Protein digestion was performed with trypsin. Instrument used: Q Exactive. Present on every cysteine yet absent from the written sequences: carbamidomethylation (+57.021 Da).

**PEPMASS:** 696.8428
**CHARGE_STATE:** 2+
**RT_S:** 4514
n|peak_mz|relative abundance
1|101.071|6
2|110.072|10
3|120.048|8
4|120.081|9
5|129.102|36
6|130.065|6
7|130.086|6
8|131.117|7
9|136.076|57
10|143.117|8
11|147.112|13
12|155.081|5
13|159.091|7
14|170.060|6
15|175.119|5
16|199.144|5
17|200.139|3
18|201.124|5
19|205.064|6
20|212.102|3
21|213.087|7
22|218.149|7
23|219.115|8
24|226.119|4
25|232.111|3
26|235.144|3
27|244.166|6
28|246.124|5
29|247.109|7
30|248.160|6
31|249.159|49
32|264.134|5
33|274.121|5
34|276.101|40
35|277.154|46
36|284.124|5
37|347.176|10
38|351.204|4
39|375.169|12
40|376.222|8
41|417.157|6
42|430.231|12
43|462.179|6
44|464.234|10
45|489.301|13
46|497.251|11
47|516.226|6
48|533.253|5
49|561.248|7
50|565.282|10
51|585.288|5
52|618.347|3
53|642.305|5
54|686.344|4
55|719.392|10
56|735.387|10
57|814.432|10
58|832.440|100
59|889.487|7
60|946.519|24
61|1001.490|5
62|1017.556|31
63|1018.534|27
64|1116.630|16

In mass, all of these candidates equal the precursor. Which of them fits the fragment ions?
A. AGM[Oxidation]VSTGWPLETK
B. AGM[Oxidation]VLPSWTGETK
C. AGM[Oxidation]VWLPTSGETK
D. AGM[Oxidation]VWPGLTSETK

AGM[Oxidation]VWPGLTSETK, listed as D.

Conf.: 99%
What each peak is:
- 101.071: a2
- 129.102: y1-H2O
- 130.086: y1-NH3
- 147.112: y1
- 159.091: imm. W
- 212.102: b3-CH4SO
- 248.160: y2
- 276.101: b3
- 347.176: a4
- 375.169: b4
- 464.234: y4
- 497.251: b5-CH4SO
- 533.253: a5
- 561.248: b5
- 565.282: y5
- 585.288: int. PGLTSE
- 735.387: y7
- 814.432: y8-H2O
- 832.440: y8
- 1001.490: y9-NH3